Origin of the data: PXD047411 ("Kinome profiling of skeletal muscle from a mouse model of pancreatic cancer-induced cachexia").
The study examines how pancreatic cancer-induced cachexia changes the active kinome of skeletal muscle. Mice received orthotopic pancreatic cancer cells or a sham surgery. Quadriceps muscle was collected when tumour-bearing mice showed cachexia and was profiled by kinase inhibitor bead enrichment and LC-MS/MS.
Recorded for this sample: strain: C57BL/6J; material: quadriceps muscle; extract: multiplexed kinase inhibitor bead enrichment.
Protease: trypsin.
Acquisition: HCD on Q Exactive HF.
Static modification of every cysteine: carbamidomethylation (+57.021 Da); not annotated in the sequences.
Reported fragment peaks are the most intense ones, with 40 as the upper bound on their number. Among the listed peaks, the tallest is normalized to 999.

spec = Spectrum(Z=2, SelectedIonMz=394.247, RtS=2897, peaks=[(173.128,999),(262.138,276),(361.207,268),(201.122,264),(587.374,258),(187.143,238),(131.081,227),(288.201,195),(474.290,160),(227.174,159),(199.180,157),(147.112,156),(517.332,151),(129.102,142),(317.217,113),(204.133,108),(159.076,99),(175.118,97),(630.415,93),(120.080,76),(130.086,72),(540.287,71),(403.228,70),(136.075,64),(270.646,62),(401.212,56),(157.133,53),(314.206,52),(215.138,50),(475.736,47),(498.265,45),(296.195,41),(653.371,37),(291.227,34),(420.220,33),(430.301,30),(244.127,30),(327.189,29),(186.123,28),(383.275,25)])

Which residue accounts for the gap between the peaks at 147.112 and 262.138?
The peaks are 115.026 apart, matching aspartate (D) with residue mass 115.027.

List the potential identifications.
1) SILVLDK (prob. 0.90)

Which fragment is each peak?
y1-18	129.102
y1-17	130.086
y1	147.112
a2	173.128
internal IL-28	199.180
b2	201.122
internal IL	227.174
y2-18	244.127
y2	262.138
b3-18	296.195
b3	314.206
y4	474.290
y5	587.374

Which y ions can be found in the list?
y1, y2, y4 and y5.

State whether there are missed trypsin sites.
The peptide contains none.

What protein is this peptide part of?
Calcineurin subunit B type 2 (Ppp3r2, Q63811), residues 136 to 142.

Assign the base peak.
What appears at m/z 173.128 is a2, namely the first 2 residues (SI), charge 1+, minus CO.